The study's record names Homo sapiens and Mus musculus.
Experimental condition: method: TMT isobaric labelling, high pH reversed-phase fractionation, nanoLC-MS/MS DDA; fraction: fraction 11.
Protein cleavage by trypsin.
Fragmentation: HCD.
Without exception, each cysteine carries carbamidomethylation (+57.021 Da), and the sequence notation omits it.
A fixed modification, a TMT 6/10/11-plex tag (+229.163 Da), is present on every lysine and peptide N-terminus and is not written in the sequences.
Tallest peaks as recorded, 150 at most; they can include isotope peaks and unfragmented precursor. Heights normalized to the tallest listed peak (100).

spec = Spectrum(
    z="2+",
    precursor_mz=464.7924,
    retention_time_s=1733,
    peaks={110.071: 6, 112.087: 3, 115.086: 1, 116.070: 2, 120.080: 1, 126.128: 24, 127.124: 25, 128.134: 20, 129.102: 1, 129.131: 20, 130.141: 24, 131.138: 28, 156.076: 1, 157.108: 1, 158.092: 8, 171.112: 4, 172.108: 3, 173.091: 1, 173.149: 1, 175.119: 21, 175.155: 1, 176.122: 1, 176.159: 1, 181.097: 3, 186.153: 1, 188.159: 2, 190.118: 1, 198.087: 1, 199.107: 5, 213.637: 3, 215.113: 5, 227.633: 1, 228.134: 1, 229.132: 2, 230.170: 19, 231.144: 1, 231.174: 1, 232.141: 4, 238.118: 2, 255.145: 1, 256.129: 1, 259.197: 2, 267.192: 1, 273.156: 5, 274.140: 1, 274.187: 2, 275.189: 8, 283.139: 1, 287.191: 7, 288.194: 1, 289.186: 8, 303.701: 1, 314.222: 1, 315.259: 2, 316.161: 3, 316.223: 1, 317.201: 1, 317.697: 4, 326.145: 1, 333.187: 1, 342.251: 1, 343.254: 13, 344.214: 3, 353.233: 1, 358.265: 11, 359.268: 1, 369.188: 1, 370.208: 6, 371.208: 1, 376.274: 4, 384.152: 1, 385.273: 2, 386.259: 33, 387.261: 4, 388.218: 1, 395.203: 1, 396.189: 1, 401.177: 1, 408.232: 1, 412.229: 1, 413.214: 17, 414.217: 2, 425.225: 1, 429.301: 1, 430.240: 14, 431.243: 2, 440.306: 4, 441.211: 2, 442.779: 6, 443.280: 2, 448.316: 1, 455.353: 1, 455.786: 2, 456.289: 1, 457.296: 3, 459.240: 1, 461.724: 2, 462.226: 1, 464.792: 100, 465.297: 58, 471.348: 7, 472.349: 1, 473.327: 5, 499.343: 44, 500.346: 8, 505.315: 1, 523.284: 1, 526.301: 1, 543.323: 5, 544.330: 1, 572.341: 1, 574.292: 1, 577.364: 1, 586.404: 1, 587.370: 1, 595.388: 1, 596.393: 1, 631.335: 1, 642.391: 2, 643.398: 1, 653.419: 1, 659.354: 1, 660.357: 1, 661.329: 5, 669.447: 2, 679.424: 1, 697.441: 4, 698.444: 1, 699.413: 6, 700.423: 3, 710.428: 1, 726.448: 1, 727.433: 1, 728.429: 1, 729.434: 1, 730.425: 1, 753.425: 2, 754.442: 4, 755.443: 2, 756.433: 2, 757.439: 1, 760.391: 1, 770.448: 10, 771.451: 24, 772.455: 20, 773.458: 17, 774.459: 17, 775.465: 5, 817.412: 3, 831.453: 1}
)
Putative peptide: GVIPTGR
Posterior probability: 99%
Modified residues: only the fixed ones
Molecular formula: C38[13C]4H74N11[15N]O11
Monoisotopic mass: 927.5705 Da
Precursor error: -0.2 ppm
Share of listed intensity explained: 67%
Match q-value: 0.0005
Protein: Something about silencing protein 10 (Utp3, Q9JI13)
Protein positions: 250-256
Protein's organism: Mus musculus
Neutral mass: 927.570 Da
Annotated peaks:
* 175.119 = y1
* 232.141 = y2
* 333.187 = y3
* 430.240 = y4
* 543.323 = y5
* 642.391 = y6
* 287.191 = b1
* 386.259 = b2
* 499.343 = b3
* 596.393 = b4
* 697.441 = b5
* 157.108 = y1-H2O
* 158.092 = y1-NH3
* 215.113 = y2-NH3
* 316.161 = y3-NH3
* 412.229 = y4-H2O
* 413.214 = y4-NH3
* 526.301 = y5-NH3
* 259.197 = a1
* 358.265 = a2
* 471.348 = a3
* 669.447 = a5
* 455.786 = precursor-H2O++
* 464.792 = precursor++
* 171.112 = int. PT-CO
* 181.097 = int. PT-H2O
* 199.107 = int. PT
* 238.118 = int. PTG-H2O
* 256.129 = int. PTG
* 112.087 = R-NH3 immonium
* 230.170 = cleaved tag
* 126.128 = reporter
* 127.124 = reporter
* 128.134 = reporter
* 129.131 = reporter
* 130.141 = reporter
* 131.138 = reporter
* 176.122 = y1 13C
* 231.174 = cleaved tag 13C
* 288.194 = b1 13C
* 359.268 = a2 13C
* 387.261 = b2 13C
* 414.217 = y4-NH3 13C
* 431.243 = y4 13C
* 456.289 = precursor-H2O++ 13C
* 465.297 = precursor++ 13C
* 472.349 = a3 13C
* 500.346 = b3 13C
* 544.330 = y5 13C
* 643.398 = y6 13C
* 698.444 = b5 13C